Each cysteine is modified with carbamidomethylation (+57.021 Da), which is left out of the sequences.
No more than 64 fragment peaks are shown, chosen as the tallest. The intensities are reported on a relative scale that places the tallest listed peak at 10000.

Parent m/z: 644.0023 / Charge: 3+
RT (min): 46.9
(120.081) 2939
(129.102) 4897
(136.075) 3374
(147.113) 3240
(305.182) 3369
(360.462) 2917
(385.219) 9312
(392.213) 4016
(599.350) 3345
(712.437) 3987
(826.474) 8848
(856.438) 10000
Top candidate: RLN(+0.98)TILNTM(+15.99)STIYSTGK, probability 98%
Elemental formula: C82H140N22O29S
Error: -1.4 ppm
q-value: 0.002
From protein: Angiotensin-converting enzyme 2 (ACE2, Q9BYF1)
Position in protein: 115-131
Fragment annotation: 147.113 y1, 305.182 y3, 392.213 y4, 856.438 y8, 385.219 b3, 599.350 b5, 712.437 b6, 826.474 b7, 129.102 y1-H2O, 136.075 imm. Y

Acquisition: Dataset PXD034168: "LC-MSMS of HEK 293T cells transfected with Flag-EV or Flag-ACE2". The sample derives from Homo sapiens. The sample: strain: HEK293T; material: cell lysate; genotype: Flag-ACE2 overexpression; treatment: bait: Flag-ACE2; extract: anti-FLAG M2 immunoprecipitation, whole gel lane. Proteins were cut into peptides with trypsin. Recorded with HCD fragmentation (instrument: Q Exactive HF).